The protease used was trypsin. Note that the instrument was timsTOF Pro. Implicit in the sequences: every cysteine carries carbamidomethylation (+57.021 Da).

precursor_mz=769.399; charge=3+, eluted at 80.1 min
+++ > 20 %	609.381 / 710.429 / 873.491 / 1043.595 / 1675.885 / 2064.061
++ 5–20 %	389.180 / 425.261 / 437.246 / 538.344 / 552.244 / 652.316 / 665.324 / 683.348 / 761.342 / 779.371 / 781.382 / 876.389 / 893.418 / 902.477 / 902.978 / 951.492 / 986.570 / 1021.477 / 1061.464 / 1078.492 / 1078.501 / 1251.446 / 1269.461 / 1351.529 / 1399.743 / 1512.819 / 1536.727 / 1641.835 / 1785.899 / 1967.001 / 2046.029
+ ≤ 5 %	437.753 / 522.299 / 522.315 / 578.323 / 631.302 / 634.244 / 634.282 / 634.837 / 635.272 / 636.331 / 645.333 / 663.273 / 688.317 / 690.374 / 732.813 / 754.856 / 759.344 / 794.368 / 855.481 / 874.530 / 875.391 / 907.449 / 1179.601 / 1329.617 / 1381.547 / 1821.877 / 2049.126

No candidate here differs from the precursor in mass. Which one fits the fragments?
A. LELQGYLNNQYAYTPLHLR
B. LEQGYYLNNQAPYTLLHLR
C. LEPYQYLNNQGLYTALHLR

(C)

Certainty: very strong
Identified fragments: 425.26: y3; 538.34: y4; 609.38: y5; 710.43: y6; 873.49: y7; 437.25: y7²⁺; 986.57: y8; 1043.60: y9; 522.30: y9²⁺; 1399.74: y12; 1512.82: y13; 1675.89: y14; 902.48: y15²⁺; 1967.00: y16; 2064.06: y17; 631.30: b5; 794.37: b6; 907.45: b7; 855.48: y7-H2O; 634.84: y11-NH3²⁺; 2046.03: y17-H2O; 389.18: internal PYQ; 552.24: internal PYQY; 665.32: internal PYQYL; 779.37: internal PYQYLN